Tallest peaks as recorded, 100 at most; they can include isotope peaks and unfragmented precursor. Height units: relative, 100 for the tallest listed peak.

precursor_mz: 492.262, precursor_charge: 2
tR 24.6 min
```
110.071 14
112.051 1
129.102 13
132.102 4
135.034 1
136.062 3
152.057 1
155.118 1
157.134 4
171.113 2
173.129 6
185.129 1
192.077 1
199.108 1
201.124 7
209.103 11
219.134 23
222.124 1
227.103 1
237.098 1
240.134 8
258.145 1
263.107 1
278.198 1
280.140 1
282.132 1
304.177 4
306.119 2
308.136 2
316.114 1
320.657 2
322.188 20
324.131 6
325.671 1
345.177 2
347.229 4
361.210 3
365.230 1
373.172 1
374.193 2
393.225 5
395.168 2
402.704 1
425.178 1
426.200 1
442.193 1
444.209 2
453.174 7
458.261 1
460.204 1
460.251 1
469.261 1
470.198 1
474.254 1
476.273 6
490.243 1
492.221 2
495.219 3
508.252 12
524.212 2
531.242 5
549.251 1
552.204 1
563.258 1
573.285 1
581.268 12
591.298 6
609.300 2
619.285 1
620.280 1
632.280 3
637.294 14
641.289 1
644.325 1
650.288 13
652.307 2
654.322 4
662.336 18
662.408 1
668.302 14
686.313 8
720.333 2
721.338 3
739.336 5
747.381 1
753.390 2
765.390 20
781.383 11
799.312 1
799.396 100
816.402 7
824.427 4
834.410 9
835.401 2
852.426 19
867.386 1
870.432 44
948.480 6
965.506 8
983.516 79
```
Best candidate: LAHADEKSL
Conf.: very high
Alternative assignments: none in contention
Formula: C42H70N12O15
Calculated monoisotopic mass: 982.5084 Da
Cleavages seen: 8 of 8
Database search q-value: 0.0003
Protein match: DNA-dependent protein kinase catalytic subunit (PRKDC, P78527)
Protein positions: 1113-1121
Residues whose order the peaks leave open: none
What each peak is:
110.071: imm H
132.102: y1
157.134: a2
185.129: b2
201.124: y2-H2O
209.103: AH internal
219.134: y2
240.134: EK-H2O internal
258.145: EK internal
280.140: AHA internal
304.177: b3-H2O
316.114: ADE internal
322.188: b3
324.131: HAD internal
345.177: EKS internal
347.229: y3
365.230: a4
373.172: DEK internal
374.193: b7-H2O^2
393.225: b4
395.168: AHAD internal
444.209: ADEK internal
453.174: HADE internal
458.261: y4-H2O
460.204: DEKS internal
476.273: y4
490.243: b5-H2O
508.252: b5
573.285: y5-H2O
591.298: y5
609.300: a6
619.285: b6-H2O
637.294: b6
644.325: y6-H2O
662.336: y6
747.381: b7-H2O
765.390: b7
781.383: y7-H2O
799.396: y7
824.427: a8
834.410: b8-H2O
835.401: b8-NH3
852.426: b8
870.432: y8
983.516: p

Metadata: The sample was prepared from Homo sapiens. Recorded for this sample: material: primary tumor tissue (rectum); clinical group: rectum adenocarcinoma; extract: HLA class I peptides (W6/32 immunoprecipitation). No digest: the peptides were measured without adding a protease. What were the spectra measured on? Orbitrap Ascend.